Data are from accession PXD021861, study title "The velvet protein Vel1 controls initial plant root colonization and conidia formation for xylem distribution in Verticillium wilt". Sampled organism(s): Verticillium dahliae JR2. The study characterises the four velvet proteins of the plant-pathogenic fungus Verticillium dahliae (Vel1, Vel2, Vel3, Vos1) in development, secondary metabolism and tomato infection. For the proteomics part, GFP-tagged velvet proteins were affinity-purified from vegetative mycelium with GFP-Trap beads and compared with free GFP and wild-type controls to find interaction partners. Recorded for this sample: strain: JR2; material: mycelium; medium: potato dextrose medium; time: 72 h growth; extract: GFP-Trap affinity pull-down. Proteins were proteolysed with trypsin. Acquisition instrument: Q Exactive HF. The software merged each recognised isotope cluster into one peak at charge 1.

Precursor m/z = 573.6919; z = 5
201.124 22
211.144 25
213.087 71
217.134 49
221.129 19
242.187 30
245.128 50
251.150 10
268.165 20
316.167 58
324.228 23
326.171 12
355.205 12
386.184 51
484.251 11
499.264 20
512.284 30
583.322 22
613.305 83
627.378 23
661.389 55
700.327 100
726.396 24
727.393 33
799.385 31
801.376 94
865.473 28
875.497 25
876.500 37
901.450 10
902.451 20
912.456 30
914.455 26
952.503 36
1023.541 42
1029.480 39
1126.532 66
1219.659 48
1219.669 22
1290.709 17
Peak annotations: 201.124 = y2-NH3+, 211.144 = int. PL, 213.087 = int. PD, 221.129 = a2+, 251.150 = int. HL, 324.228 = int. PLL, 326.171 = int. LPD, 355.205 = y3+, 386.184 = b3+, 484.251 = y4+, 499.264 = b4+, 613.305 = b5+, 700.327 = y6+, 726.396 = b6+, 801.376 = y7+, 914.455 = b8+, 1023.541 = b18-H2O++, 1029.480 = b9+, 1126.532 = y10+
Peptide call: TFHLNLTSDEEKPLLPDLTSEEHAK, probability 90%
Mods: none; Monoisotopic mass: 2863.4240 Da; Share of listed intensity explained: 53%; Bond coverage: 11 of 24; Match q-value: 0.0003; Protein match: homocitrate synthase (BJF96_g1292, A0A2J8E7U1); Location: 423-447